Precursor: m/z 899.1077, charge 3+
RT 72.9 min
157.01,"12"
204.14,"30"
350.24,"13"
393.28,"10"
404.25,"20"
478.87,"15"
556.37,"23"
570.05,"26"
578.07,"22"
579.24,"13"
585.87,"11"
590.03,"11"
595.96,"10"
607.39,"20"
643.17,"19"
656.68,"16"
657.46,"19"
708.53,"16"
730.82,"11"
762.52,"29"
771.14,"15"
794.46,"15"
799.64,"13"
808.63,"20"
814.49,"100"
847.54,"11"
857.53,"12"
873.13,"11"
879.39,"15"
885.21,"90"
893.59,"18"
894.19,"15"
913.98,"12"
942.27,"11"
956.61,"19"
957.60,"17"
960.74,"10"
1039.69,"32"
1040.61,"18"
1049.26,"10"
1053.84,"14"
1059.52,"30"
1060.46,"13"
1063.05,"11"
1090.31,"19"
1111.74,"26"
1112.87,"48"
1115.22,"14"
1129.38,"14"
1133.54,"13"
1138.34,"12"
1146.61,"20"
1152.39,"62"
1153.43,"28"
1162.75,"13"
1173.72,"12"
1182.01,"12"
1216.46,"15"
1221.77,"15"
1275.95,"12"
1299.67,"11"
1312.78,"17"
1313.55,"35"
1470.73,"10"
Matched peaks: y2 = 204.14, y4 = 404.25, y7 = 762.52, y10 = 1111.74, y10++ = 556.37, y12 = 1312.78, y20++ = 1059.52, y22++ = 1152.39, y23+++ = 814.49, b1 = 157.01, b3 = 393.28, b7 = 885.21, b8 = 956.61, b8++ = 478.87, b11++ = 607.39, b12++ = 643.17, b14 = 1470.73, b20++ = 1090.31, b21++ = 1146.61
Possible sequences:
1. (+43.01)-LVHGQC(+57.02)FATVGAVSNPDHMNISLGK, probability 75%

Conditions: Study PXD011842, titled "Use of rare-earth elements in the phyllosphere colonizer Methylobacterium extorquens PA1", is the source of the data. The biological source of the sample is Methylorubrum extorquens PA1. Sample details: strain: PA1; material: bacterial cells. Digest: trypsin. Recorded with HCD fragmentation (instrument: Orbitrap Fusion). MS2 resolution: low (0.5 m/z tolerance).